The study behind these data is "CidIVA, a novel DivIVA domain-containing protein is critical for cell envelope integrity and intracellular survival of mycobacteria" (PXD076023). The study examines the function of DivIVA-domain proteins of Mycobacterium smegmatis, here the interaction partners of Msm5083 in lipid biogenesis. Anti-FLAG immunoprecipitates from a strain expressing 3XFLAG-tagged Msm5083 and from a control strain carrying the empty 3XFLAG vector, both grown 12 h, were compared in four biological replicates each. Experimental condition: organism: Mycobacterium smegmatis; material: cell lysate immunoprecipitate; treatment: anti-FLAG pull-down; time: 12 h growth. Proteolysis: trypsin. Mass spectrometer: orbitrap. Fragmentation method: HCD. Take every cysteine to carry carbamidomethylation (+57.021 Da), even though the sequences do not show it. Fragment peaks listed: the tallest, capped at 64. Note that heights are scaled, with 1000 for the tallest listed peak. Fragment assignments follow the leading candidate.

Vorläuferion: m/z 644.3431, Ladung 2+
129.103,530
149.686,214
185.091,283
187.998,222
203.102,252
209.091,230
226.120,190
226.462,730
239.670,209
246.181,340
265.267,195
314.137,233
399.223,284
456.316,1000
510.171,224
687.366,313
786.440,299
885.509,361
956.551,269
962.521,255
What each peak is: 687.366 -> y(6); 786.440 -> y(7); 885.509 -> y(8); 956.551 -> y(9); 203.102 -> b(2); 129.103 -> y(1)-H2O; 185.091 -> b(2)-H2O; 314.137 -> b(3)-H2O; 399.223 -> int(EAVV)
Assignment: TTEAVVADKPEK, probable, 90%
Modifications: none; Error: -0.1 ppm; Neutral mass: 1286.672 Da; Peptide ends: one end was not made by the enzyme; Residues whose order the peaks leave open: A7-K12